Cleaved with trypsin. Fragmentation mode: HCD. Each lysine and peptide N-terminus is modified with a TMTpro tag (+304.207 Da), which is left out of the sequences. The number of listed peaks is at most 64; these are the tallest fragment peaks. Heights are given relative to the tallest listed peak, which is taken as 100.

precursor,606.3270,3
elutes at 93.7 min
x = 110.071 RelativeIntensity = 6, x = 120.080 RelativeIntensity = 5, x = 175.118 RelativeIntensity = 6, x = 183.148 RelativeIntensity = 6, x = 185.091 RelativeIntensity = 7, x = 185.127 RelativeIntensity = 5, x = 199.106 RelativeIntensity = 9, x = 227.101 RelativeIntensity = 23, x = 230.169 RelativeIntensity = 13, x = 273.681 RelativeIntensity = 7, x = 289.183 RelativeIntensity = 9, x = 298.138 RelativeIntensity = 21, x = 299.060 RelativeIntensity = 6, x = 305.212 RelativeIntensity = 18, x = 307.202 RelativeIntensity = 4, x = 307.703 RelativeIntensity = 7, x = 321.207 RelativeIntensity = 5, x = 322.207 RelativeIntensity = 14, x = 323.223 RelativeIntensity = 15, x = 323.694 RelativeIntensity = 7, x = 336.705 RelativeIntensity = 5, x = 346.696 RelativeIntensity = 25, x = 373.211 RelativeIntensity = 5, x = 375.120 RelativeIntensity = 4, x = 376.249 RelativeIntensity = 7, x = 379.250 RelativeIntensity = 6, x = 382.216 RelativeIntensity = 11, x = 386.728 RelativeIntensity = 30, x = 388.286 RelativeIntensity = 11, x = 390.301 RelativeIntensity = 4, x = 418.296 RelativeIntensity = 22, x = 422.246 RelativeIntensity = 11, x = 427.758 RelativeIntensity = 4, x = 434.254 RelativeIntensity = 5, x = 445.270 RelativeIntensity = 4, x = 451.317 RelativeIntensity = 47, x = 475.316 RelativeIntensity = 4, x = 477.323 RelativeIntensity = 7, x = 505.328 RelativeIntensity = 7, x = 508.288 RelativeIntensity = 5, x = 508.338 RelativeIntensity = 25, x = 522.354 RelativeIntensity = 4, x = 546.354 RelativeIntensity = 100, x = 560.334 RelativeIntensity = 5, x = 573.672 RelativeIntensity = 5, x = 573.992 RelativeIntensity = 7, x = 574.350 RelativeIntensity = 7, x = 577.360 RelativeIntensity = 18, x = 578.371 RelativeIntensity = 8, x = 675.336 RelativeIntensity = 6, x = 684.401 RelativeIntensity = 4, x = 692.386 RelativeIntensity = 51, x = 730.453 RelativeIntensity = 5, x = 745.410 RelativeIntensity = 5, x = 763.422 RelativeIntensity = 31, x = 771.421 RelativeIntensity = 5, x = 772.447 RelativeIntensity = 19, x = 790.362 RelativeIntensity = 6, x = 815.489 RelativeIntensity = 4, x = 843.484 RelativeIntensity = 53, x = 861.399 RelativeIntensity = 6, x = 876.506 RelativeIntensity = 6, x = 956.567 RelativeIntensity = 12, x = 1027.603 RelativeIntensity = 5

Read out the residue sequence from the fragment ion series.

Neutral precursor mass: 1815.959 Da, from m/z 606.3270 at charge 3+.

y-ion ladder, read starting at the C-terminus, from H2O plus a proton (19.018):
y1 451.317: +432.299 = K(+304.21)
y2 508.338: +57.021 = G
y3 675.336: +166.998 = S(+79.97)
y4 790.362: +115.026 = D
y5 861.399: +71.037 = A
MH+ minus the last y ion: 955.57 = a stretch that the mass alone does not identify

The b ions, taken from the N-terminus, build up from a proton (1.007):
b1 418.296: +417.289 = L/I with the terminal +304.21
b2 546.354: +128.058 = Q
b4 772.447: +226.093 = a gap that fits E + P (order open)
b5 843.484: +71.037 = A
b6 956.567: +113.083 = L/I
b7 1027.603: +71.036 = A

These singly charged ions give only part of the sequence: LQ[gap 226.093]ALADS(+79.97)GK. Read L as L or I.

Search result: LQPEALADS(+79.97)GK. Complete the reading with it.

226.093 = PE (calculated 226.095)
Whole peptide: calculated 1815.963 Da, measured 1815.959.

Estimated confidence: 0.99
Peak assignments: 546.354 is b2, 843.484 is b5, 692.386 is y4-H3PO4, 451.317 is y1, 763.422 is y5-H3PO4, 508.338 is y2, 346.696 is y4-H3PO4++, 227.101 is internal PE, 418.296 is b1, 298.138 is internal PEA, 772.447 is b4, 305.212 is intact tag, 577.360 is y3-H3PO4, 956.567 is b6, 382.216 is y5-H3PO4++, 199.106 is internal PE-CO, 289.183 is y3-H3PO4++, 675.336 is y3, 790.362 is y4, 861.399 is y5, 876.506 is y6-H3PO4, 1027.603 is b7, 185.127 is internal AL, 390.301 is a1, 815.489 is a5